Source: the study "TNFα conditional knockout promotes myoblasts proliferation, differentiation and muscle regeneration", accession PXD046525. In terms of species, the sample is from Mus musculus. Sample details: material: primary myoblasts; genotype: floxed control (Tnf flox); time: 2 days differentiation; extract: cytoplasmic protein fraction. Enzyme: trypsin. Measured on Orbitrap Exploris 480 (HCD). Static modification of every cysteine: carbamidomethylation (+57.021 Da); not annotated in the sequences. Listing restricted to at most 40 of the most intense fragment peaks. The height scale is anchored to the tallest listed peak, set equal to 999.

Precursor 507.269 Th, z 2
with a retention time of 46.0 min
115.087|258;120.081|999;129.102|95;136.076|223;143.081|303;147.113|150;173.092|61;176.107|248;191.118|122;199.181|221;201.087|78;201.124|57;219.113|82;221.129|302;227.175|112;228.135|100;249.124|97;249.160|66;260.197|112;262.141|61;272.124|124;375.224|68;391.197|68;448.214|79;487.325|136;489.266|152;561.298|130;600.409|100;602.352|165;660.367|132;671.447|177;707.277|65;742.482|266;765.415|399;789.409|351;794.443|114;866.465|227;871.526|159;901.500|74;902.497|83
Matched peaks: {"147.11": "y1 +K", "262.14": "y2 +D", "375.22": "y3 +L", "489.27": "y4 +N", "602.35": "y5 +I", "765.42": "y6 +Y", "866.47": "y7 +T", "249.12": "b2 +FT", "129.10": "y1-H2O", "221.13": "a2", "228.14": "int. IN", "391.20": "int. YIN", "120.08": "F immonium", "136.08": "Y immonium"}
Likeliest peptide: FTYINLDK
Confidence: high
Modified residues: none
Formula: C48H72N10O14
Calculated mass: 1012.5229 Da
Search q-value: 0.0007
Organism: Mus musculus
Termini: one end was not made by the enzyme
Order taken from the database: none